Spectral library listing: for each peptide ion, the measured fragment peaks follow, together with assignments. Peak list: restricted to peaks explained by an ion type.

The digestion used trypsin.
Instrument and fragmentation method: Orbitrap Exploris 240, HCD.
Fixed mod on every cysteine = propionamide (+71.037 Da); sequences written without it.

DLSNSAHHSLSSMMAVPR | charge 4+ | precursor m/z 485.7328
169.134 6 VP-CO internal
171.113 13 AV internal
175.119 46 y1+
197.129 7 VP internal
201.123 74 a2+
229.118 20 b2+
255.145 27 y2-NH3+
272.171 65 y2+
316.151 5 b3+
371.240 32 y3+
442.277 100 y4+
466.203 5 b9-H2O++
475.212 9 b9++
522.745 11 b10-H2O++
531.752 18 b10++
566.263 13 b11-H2O++
573.317 51 y5+
609.778 57 b12-H2O++
618.783 23 b12++
675.303 12 b13-H2O++
1218.544 5 b12-H2O+
Assignment confidence: near certain

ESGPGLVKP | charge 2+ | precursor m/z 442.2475
101.107 5 immonium K
102.055 20 a1+
116.070 100 y1+
189.087 13 a2+
199.071 14 b2-H2O+
244.165 41 y2+
268.165 8 PGL internal
305.699 25 y6++
325.189 6 GPGL internal
343.235 8 y3+
367.235 9 PGLV internal
410.167 45 b5-H2O+
495.332 6 PGLVK internal
513.348 14 y5+
523.250 21 b6-H2O+
610.400 8 y6+
622.325 6 b7-H2O+
667.409 12 y7+
Assignment confidence: near certain

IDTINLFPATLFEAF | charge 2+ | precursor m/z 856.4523
166.086 100 y1+
229.120 36 b2+
237.124 86 y2+
312.155 35 b3-H2O+
330.170 39 b3+
348.152 29 y3-H2O+
362.211 28 TLF internal
383.229 42 PATL internal
557.297 42 b5+
659.340 85 PATLFE internal
670.383 41 b6+
817.439 61 b7+
895.454 51 y8+
Assignment confidence: near certain